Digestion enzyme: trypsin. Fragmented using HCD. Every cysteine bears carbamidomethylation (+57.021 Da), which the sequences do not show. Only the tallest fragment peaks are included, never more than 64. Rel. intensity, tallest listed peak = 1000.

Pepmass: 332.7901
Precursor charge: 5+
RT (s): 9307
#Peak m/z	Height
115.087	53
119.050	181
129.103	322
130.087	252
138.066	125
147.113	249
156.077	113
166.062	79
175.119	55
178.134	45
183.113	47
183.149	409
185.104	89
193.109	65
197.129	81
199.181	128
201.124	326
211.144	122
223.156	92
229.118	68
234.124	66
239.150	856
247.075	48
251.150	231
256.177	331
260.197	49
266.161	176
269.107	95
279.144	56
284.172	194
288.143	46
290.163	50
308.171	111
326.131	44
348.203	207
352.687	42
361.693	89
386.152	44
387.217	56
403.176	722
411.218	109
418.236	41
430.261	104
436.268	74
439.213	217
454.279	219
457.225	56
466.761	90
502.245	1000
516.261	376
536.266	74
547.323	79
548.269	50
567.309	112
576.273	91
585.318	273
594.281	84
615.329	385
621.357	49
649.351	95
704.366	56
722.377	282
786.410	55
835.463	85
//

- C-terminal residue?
  Lysine, K.

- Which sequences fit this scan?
  VRMDLLPLHMGLHK (confidence 0.99)

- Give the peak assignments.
  b4 502.245
b2-NH3 239.150
internal RMD 403.176
internal LP-CO 183.149
b5 615.329
internal RMDL 516.261
b2 256.177
internal DL-CO 201.124
y1-H2O 129.103
y6 722.377
y5 585.318
y1-NH3 130.087
y1 147.113
internal LH 251.150
y4 454.279
internal LHMG 439.213
internal PLH 348.203
y2 284.172
y2-H2O 266.161
internal LP 211.144
b5²⁺ 308.171
internal PLHMGL 649.351
internal HM 269.107
internal LH-CO 223.156
y8²⁺ 466.761
y6²⁺ 361.693
y7 835.463
internal PLHMG 536.266
y4-H2O 436.268
internal DL 229.118
b3 387.217
internal MD 247.075
internal HMG 326.131
y7²⁺ 418.236

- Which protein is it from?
  Protein-glutamine gamma-glutamyltransferase 2 (TGM2, P21980), residues 650 to 663.

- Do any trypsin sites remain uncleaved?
  1, C-terminal to R2.

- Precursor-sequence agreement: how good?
  That is an error of +1.7 ppm, since the calculated m/z is 332.7895.